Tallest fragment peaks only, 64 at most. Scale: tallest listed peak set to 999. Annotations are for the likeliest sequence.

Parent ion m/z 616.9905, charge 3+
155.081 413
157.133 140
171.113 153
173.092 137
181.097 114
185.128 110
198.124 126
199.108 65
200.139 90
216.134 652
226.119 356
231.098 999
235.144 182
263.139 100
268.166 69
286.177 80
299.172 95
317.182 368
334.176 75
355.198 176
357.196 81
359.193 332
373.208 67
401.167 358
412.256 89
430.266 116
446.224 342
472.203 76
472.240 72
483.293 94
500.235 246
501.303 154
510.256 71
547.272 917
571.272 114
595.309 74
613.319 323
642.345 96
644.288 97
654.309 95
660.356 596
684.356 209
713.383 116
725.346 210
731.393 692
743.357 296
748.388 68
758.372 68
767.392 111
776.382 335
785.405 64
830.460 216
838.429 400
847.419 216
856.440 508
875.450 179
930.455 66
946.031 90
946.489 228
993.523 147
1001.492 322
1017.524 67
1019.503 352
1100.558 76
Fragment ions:
* 231.098 = y2 +PD
* 359.193 = y3 +K
* 446.224 = y4 +S
* 547.272 = y5 +T
* 660.356 = y6 +L
* 731.393 = y7 +A
* 830.460 = y8 +V
* 993.523 = y9 +Y
* 173.092 = b2 +AT
* 644.288 = b7
* 743.357 = b8 +V
* 856.440 = b9 +L
* 1019.503 = b10 +Y
* 642.345 = y6-18
* 713.383 = y7-18
* 357.196 = y7-18(2+)
* 155.081 = b2-18
* 226.119 = b3-18
* 725.346 = b8-18
* 838.429 = b9-18
* 1001.492 = b10-18
* 1100.558 = b11-18
* 216.134 = a3
* 157.133 = internal AL-28
* 171.113 = internal VA
* 181.097 = internal PT-18
* 185.128 = internal AL
* 199.108 = internal PT
* 235.144 = internal YV-28
* 263.139 = internal YV
* 268.166 = internal ALT-18
* 286.177 = internal ALT
* 299.172 = internal TSK-18
* 317.182 = internal TSK
* 334.176 = internal YVA
* 373.208 = internal ALTS
* 401.167 = internal PTSD
* 430.266 = internal LTSK
* 500.235 = internal PTSDV
* 613.319 = internal PTSDVL
Best hit: ATAPTSDVLYVALTSKPD
Confidence: very strong
Mods: none
Monoisotopic mass: 1847.9517 Da
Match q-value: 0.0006
Measured neutral mass: 1847.950 Da
Cleavage: one end was not made by the enzyme

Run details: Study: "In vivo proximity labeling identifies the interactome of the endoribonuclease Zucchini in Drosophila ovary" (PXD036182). The material is from Drosophila melanogaster. Recorded for this sample: material: ovary; genotype: transgenic Zucchini-TurboID; treatment: bait: Zucchini-TurboID; extract: streptavidin-enriched biotinylated peptides. The digest was prepared with trypsin. Instrument used: Orbitrap Eclipse. Fragmentation used: HCD.